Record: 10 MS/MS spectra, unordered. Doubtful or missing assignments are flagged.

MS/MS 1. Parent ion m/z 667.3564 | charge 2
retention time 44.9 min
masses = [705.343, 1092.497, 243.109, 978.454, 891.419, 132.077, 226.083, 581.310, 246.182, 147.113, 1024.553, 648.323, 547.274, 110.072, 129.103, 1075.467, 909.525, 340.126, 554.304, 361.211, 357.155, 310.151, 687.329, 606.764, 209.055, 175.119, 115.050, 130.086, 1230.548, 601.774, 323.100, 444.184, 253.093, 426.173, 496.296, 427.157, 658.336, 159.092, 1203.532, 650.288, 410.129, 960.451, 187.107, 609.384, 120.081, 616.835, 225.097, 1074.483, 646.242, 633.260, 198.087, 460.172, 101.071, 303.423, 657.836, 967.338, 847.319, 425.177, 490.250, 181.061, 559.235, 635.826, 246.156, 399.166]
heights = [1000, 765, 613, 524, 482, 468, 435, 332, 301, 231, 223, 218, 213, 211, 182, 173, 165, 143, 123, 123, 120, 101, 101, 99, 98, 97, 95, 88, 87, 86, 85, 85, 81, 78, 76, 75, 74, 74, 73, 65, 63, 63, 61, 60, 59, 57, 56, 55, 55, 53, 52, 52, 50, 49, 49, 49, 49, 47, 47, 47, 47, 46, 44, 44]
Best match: no confident match

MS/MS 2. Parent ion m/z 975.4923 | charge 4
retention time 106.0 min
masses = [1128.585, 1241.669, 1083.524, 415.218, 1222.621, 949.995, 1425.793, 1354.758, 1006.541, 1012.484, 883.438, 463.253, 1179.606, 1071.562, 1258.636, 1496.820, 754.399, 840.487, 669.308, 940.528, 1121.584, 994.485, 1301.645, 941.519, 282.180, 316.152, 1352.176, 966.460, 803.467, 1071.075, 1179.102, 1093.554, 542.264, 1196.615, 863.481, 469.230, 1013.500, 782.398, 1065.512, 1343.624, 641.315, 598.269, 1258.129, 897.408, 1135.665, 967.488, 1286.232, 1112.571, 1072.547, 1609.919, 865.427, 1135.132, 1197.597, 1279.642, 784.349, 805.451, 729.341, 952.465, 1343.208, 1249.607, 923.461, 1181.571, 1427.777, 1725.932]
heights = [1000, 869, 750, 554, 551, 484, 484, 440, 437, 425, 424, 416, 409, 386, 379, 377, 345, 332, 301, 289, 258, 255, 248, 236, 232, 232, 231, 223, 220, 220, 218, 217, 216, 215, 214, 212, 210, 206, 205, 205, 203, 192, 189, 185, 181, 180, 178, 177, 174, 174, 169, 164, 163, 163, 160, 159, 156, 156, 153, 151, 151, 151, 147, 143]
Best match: VSLDPELEEALTSASDTELC[Propionamide]DLAAILGMHNLITNTK (0.75); or none of these (0.25)
Identified fragments: y4 at 463.253; y7 at 803.467; y8 at 940.528; y9 at 1071.562; y10 at 1128.585; y11 at 1241.669; y12 at 1354.758; y13 at 1425.793; y14 at 1496.820; y15 at 1609.919; y15 2+ at 805.451; y17 2+ at 949.995; y18 2+ at 1006.541; y19 2+ at 1071.075; y20 2+ at 1121.584; y21 2+ at 1179.102; y22 2+ at 1222.621; y23 2+ at 1258.129; y24 2+ at 1301.645; y25 2+ at 1352.176; b4 at 415.218; b6 at 641.315; b7 at 754.399; b8 at 883.438; b9 at 1012.484; b10 at 1083.524; b11 at 1196.615; y20-H2O 2+ at 1112.571; y23-NH3 2+ at 1249.607; b3-H2O at 282.180; b8-H2O at 865.427; b9-H2O at 994.485; b10-H2O at 1065.512; b12-H2O at 1279.642; SLD internal at 316.152; PELE internal at 469.230; PELEE internal at 598.269; PELEEA internal at 669.308; y21 2+ isotope at 1179.606; y23 2+ isotope at 1258.636

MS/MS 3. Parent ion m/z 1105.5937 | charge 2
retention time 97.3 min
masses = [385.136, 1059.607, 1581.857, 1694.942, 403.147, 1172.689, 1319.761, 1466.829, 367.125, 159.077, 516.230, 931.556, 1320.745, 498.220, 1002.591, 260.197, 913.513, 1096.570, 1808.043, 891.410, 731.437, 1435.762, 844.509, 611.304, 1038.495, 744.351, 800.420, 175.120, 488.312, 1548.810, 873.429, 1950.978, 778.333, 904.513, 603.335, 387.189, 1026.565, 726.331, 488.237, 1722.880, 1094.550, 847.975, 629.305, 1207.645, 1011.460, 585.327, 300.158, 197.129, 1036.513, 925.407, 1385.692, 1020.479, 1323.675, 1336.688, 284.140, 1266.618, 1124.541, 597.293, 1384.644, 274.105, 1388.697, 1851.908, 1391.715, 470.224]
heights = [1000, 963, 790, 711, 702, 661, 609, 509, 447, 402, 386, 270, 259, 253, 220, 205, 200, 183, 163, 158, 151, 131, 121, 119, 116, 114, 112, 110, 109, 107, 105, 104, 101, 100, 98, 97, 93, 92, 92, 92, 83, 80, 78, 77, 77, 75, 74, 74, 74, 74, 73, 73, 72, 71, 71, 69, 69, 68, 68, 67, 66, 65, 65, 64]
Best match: [Carbamidomethyl]-ESEIIDFFLGASLKDEVLK (0.35); or E[Carbamidomethyl]SEIIDFFLGASLKDEVLK (0.30); or ESE[Carbamidomethyl]IIDFFLGASLKDEVLK (0.05); or none of these (0.30)
The site of the modification is ambiguous.
Identified fragments for the leading candidate: y2 at 260.197; y4 at 488.312; y5 at 603.335; y6 at 731.437; y7 at 844.509; y8 at 931.556; y9 at 1002.591; y10 at 1059.607; y11 at 1172.689; y12 at 1319.761; y13 at 1466.829; y14 at 1581.857; y15 at 1694.942; y15 2+ at 847.975; y16 at 1808.043; y16 2+ at 904.513; b2 at 274.105; b3 at 403.147; b4 at 516.230; b5 at 629.305; b6 at 744.351; b7 at 891.410; b8 at 1038.495; b15 at 1722.880; b16 at 1851.908; b17 at 1950.978; y5-H2O at 585.327; b3-H2O at 385.136; b4-H2O at 498.220; b5-H2O at 611.304; b6-H2O at 726.331; b8-H2O at 1020.479; a1 at 159.077; a4 at 488.237; p-H2O 2+ at 1096.570

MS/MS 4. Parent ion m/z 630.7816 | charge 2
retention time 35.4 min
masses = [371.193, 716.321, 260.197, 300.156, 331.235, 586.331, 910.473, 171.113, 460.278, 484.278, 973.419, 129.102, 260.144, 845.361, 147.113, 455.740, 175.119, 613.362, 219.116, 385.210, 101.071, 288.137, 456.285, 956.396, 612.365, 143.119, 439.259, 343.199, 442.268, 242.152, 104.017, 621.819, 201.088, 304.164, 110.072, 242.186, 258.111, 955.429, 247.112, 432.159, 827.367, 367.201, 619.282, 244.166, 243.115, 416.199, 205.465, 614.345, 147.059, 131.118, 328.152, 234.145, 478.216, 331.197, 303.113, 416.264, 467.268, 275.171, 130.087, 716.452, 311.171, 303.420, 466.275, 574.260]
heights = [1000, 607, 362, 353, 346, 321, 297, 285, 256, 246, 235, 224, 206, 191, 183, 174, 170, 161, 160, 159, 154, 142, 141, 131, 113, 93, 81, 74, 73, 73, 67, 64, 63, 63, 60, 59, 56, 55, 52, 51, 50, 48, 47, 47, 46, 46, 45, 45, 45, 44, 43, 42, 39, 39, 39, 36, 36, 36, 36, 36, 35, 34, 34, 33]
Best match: LC[Propionamide]QEPGEEER (0.75); or none of these (0.25)
Identified fragments: y1 at 175.119; y2 at 304.164; y6 at 716.321; y7 at 845.361; y8 at 973.419; b2 at 288.137; b3 at 416.199; y7-H2O at 827.367; y8-H2O at 955.429; y8-NH3 at 956.396; y8-H2O 2+ at 478.216; a2 at 260.144; Imm-Q at 101.071

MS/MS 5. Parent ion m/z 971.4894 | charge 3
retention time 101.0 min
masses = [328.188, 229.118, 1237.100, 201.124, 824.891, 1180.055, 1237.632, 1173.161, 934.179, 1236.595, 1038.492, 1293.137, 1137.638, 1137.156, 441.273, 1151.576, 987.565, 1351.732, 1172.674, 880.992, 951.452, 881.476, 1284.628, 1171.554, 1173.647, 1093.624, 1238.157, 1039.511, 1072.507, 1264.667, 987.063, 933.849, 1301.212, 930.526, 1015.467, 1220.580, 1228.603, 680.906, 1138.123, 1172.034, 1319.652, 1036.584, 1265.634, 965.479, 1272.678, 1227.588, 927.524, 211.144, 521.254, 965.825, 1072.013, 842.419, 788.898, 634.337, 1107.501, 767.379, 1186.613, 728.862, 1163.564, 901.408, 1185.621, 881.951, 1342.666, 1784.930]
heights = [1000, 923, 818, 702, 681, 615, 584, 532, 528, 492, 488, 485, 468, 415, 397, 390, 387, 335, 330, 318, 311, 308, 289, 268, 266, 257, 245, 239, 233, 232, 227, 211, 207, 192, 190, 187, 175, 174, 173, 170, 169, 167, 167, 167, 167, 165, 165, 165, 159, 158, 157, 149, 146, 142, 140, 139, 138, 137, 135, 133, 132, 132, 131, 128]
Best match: DLVLLSEIEVAQANDIISSTEISSAEK + a potassium ion in place of a proton (+37.956 Da) (site open) (0.40); or none of these (0.60)
Identified fragments: y5 at 521.254; y6 at 634.337; y9 at 951.452; y10 at 1038.492; y11 at 1151.576; y12 at 1264.667; y19 2+ at 1015.467; y20 2+ at 1072.013; y22 2+ at 1180.055; y23 2+ at 1236.595; y24 2+ at 1293.137; y25 2+ at 1342.666; b2 at 229.118; b3 at 328.188; b4 at 441.273; y22-NH3 2+ at 1171.554; y23-H2O 2+ at 1227.588; y24-NH3 2+ at 1284.628; a2 at 201.124; p-H2O 3+ at 965.479; p-NH3 3+ at 965.825; y20 2+ isotope at 1072.507; y23 2+ isotope at 1237.100

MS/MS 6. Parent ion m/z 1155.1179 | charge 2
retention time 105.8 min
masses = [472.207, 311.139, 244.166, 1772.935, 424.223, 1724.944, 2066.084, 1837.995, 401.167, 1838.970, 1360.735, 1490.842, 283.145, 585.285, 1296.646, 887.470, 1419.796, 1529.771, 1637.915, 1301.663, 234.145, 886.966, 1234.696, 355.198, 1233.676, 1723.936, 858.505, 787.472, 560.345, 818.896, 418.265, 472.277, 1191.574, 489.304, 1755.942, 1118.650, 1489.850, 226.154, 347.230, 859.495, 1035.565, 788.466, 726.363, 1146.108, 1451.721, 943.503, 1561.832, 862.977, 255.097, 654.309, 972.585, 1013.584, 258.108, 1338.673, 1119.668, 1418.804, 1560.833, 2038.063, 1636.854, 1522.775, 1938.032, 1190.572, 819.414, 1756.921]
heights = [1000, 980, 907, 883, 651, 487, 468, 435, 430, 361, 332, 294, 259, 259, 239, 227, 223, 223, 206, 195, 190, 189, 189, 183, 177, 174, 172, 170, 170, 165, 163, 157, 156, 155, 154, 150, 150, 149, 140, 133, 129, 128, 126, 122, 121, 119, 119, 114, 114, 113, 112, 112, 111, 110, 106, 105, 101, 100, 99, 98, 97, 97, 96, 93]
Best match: YFILPDSLPLDTLLVDVEPK with a sodium ion in place of a proton (+21.982 Da); the site is not settled (0.40); or none of these (0.60)
Identified fragments: y2 at 244.166; y4 at 472.277; y9 at 1013.584; y12 at 1360.735; y14 at 1560.833; y16 at 1772.935; y16 2+ at 886.966; y17 2+ at 943.503; b2 at 311.139; b3 at 424.223; b11 at 1296.646; b18 at 2066.084; y2-H2O at 226.154; y3-H2O at 355.198; a2 at 283.145; p-H2O 2+ at 1146.108; y16 2+ isotope at 887.470; y14 isotope at 1561.832

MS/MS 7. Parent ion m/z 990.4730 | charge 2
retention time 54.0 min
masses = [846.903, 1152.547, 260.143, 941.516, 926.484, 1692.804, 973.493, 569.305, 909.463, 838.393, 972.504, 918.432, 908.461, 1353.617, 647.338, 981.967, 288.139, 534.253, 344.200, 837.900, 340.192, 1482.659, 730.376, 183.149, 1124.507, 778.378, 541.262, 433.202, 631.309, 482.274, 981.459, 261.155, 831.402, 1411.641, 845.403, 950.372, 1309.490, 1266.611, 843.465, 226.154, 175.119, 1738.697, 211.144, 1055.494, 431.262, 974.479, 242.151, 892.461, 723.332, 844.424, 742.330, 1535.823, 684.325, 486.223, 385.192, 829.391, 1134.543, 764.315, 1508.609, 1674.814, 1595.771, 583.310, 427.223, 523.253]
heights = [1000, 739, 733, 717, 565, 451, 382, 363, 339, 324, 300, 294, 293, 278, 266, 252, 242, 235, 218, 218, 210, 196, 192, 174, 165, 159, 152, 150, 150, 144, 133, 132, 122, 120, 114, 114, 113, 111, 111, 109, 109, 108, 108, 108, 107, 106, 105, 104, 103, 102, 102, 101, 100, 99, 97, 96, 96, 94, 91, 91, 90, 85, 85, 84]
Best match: C[Propionamide]LPIESNPHSFDSPHTK (0.70); or none of these (0.30)
Identified fragments: y4 at 482.274; y5 at 569.305; y6 at 684.325; y7 at 831.402; y8 at 918.432; y9 at 1055.494; y10 at 1152.547; y11 at 1266.611; y12 at 1353.617; y13 at 1482.659; y14 at 1595.771; y15 at 1692.804; y15 2+ at 846.903; b2 at 288.139; b3 at 385.192; b12 at 1411.641; y10-H2O at 1134.543; y15-H2O at 1674.814; y15-H2O 2+ at 837.900; y15-NH3 2+ at 838.393; a2 at 260.143; p-H2O 2+ at 981.459; p-NH3 2+ at 981.967; LP-CO internal at 183.149; LP internal at 211.144; PIES internal at 427.223; PIESN internal at 541.262

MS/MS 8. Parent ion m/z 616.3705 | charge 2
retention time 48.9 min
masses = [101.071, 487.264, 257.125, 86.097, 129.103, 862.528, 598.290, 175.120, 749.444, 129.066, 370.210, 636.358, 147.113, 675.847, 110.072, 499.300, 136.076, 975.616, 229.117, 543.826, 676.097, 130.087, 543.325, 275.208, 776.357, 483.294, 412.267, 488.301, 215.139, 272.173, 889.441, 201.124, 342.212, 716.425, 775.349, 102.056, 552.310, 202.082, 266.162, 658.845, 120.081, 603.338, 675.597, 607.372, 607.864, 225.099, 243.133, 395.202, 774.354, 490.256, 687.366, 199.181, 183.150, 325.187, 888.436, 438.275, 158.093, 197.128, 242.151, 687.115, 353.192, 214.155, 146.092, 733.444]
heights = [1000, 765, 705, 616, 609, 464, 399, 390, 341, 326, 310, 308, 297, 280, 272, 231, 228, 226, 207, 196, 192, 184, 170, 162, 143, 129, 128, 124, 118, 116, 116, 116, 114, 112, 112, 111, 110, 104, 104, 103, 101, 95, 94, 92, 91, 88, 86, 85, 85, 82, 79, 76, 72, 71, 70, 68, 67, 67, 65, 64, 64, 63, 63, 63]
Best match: GAQILLHSHKK (0.99)
Mods: none; Monoisotopic mass: 1230.7197 Da; Specificity: one end was not made by the enzyme
Identified fragments: y1 at 147.113; y2 at 275.208; y3 at 412.267; y4 at 499.300; y5 at 636.358; y6 at 749.444; y7 at 862.528; y8 at 975.616; b2 at 129.066; b3 at 257.125; b4 at 370.210; b5 at 483.294; b7 at 733.444; y1-H2O at 129.103; y1-NH3 at 130.087; y9-NH3 2+ at 543.826; a2 at 101.071; a4 at 342.212; QI-CO internal at 214.155; HS internal at 225.099; QI internal at 242.151; HK internal at 266.162; SHK internal at 353.192; HSHK internal at 490.256; Imm-L/I at 86.097; Imm-H at 110.072

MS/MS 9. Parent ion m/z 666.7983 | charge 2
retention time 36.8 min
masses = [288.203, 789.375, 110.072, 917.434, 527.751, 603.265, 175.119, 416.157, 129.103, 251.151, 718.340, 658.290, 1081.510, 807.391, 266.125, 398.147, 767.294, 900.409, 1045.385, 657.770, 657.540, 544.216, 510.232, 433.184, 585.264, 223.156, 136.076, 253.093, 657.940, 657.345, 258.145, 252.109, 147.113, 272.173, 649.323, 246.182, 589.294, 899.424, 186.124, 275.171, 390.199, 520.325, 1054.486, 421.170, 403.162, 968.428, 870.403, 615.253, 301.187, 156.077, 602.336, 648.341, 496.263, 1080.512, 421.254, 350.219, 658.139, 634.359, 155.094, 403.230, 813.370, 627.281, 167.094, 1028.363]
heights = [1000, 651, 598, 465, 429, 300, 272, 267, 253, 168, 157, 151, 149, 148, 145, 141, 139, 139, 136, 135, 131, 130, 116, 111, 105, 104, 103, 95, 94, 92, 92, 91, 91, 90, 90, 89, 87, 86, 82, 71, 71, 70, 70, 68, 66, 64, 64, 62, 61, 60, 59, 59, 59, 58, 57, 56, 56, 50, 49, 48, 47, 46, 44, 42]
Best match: YDHQAEE[Carbamidomethyl]DLR (0.65); or none of these (0.35)
Identified fragments: y1 at 175.119; y2 at 288.203; y3 at 403.230; y4 at 589.294; y5 at 718.340; y6 at 789.375; y7 at 917.434; y8 at 1054.486; y8 2+ at 527.751; y9 2+ at 585.264; b3 at 416.157; b4 at 544.216; b5 at 615.253; b8 at 1045.385; y7-H2O at 899.424; y7-NH3 at 900.409; b3-H2O at 398.147; b8-NH3 at 1028.363; DH internal at 253.093; HQ internal at 266.125; Imm-H at 110.072; Imm-Y at 136.076

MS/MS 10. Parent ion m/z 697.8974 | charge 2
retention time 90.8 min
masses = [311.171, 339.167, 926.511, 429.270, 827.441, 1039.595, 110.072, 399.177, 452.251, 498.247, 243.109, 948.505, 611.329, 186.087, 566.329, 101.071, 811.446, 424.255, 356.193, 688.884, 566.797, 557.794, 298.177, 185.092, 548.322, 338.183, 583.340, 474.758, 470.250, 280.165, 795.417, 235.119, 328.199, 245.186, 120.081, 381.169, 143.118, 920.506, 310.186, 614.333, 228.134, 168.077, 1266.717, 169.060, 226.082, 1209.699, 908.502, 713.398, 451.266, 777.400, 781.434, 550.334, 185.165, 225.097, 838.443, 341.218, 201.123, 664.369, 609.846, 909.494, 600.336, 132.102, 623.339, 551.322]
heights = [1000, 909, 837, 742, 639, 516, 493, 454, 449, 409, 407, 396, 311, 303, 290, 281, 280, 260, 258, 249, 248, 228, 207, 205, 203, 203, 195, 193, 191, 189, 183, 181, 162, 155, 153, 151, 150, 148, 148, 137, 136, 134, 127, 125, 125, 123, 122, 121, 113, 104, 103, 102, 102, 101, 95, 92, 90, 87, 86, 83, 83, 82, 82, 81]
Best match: QGGLLVNFHPSIL (0.99)
Mods: none; Monoisotopic mass: 1393.7718 Da; Specificity: one end was not made by the enzyme
Identified fragments: y1 at 132.102; y2 at 245.186; y4 at 429.270; y5 at 566.329; y6 at 713.398; y7 at 827.441; y8 at 926.511; y9 at 1039.595; y11 at 1209.699; y12 at 1266.717; b2 at 186.087; b3 at 243.109; b4 at 356.193; y5-H2O at 548.322; y8-H2O at 908.502; b2-H2O at 168.077; b2-NH3 at 169.060; b3-H2O at 225.097; b3-NH3 at 226.082; b4-H2O at 338.183; b4-NH3 at 339.167; b5-H2O at 451.266; b5-NH3 at 452.251; b6-H2O at 550.334; b6-NH3 at 551.322; b8-H2O at 811.446; b9-H2O at 948.505; b9-H2O 2+ at 474.758; b11-H2O 2+ at 566.797; b12-H2O 2+ at 623.339; a1 at 101.071; a4 at 328.199; p-H2O 2+ at 688.884; PS internal at 185.092; SI internal at 201.123; GGL internal at 228.134; HP internal at 235.119; PSI-H2O internal at 280.165; PSI internal at 298.177; GGLL internal at 341.218; NFH internal at 399.177; VNFH internal at 498.247; Imm-H at 110.072; Imm-F at 120.081

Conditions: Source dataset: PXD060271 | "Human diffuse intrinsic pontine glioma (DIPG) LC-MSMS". This sample is of Homo sapiens origin. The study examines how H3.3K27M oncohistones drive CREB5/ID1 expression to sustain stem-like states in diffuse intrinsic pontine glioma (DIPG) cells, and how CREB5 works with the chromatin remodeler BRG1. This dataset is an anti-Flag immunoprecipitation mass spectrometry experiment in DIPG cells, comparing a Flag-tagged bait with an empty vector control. Recorded for this sample: material: cells; extract: anti-Flag immunoprecipitation. Peptides were generated by digestion with trypsin. Instrument: Q Exactive HF; fragmentation: HCD.